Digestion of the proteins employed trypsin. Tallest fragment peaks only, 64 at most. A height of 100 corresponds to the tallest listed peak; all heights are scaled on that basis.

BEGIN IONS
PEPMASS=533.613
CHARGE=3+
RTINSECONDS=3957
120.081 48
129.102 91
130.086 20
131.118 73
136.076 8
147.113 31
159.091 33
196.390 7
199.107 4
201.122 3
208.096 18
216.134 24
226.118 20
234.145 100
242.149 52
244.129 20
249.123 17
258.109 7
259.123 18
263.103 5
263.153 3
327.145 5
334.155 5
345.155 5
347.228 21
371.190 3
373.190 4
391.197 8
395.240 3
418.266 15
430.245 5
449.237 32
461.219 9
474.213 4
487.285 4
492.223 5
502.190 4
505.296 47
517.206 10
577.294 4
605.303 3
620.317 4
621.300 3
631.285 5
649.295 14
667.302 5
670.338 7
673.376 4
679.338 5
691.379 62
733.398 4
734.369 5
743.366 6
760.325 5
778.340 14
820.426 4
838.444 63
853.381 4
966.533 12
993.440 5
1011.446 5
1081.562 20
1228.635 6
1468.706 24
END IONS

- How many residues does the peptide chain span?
  13 residues.

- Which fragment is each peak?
  120.081: imm F; 129.102: y1-H2O; 130.086: y1-NH3; 147.113: y1; 159.091: imm W; 201.122: y4-NH3++; 216.134: y2-H2O; 234.145: y2; 242.149: b2; 244.129: int. DK; 258.109: int. QE; 263.103: int. FD; 327.145: int. WSA-H2O; 334.155: int. FW; 345.155: int. WSA; 347.228: y3; 371.190: b3; 391.197: int. FDK; 418.266: y4; 487.285: y5-H2O; 492.223: int. FWSA; 505.296: y5; 670.338: y11-H2O++; 679.338: y11++; 691.379: y6; 734.369: y12-H2O++; 743.366: y12++; 820.426: y7-H2O; 838.444: y7; 966.533: y8; 1081.562: y9; 1228.635: y10; 1468.706: y12-NH3

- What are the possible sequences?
  LQEFDKFWSAISK
Certainty: 99%

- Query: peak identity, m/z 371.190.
  The ion b3 accounts for m/z 371.190: the first 3 residues (LQE), charge 1+.

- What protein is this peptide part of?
  Bet v1-like protein (SMACR_00808, A0A8S8ZYQ9), residues 33 to 45.

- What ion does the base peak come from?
  m/z 234.145 represents y2, namely the last 2 residues (SK), charge 1+.